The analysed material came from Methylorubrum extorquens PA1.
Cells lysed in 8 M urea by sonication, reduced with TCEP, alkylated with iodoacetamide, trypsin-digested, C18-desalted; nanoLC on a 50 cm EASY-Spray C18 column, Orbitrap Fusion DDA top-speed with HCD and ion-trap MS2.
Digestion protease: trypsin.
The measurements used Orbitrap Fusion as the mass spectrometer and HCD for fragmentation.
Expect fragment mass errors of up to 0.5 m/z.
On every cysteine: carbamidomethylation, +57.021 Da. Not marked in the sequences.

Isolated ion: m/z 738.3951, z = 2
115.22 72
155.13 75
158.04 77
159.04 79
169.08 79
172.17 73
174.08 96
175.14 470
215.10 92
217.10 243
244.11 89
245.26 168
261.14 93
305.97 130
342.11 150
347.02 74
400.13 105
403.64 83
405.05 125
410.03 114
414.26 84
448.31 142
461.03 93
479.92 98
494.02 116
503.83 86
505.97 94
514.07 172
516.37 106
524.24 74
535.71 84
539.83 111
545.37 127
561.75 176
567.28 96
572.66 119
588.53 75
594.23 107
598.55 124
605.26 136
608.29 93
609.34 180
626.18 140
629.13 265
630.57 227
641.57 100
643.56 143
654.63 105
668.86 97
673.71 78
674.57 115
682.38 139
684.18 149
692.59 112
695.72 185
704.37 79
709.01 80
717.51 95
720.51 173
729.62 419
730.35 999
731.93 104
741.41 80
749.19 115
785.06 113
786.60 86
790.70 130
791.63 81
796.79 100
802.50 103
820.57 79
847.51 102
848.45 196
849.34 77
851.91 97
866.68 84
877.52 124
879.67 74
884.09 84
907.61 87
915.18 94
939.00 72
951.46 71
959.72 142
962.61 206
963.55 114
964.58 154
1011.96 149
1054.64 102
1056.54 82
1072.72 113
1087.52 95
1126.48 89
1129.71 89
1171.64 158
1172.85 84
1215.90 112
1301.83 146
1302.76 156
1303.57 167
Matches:
1. IMIRDGANSLVMR	secure, 99%
Chemical formula: C61H110N20O18S2
Calculated mass: 1474.7748 Da
Cleavages seen: 5 of 12
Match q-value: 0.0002
Observed mass: 1474.776 Da
Peak identities:
m/z 175.14: y1
m/z 605.26: y5
m/z 847.51: y8
m/z 962.61: y9
m/z 245.26: b2
m/z 1301.83: b12
m/z 158.04: y1-NH3
m/z 588.53: y5-NH3
m/z 1054.64: b10-NH3
m/z 217.10: a2
m/z 729.62: p-H2O++
m/z 730.35: p-NH3++
m/z 963.55: y9 13C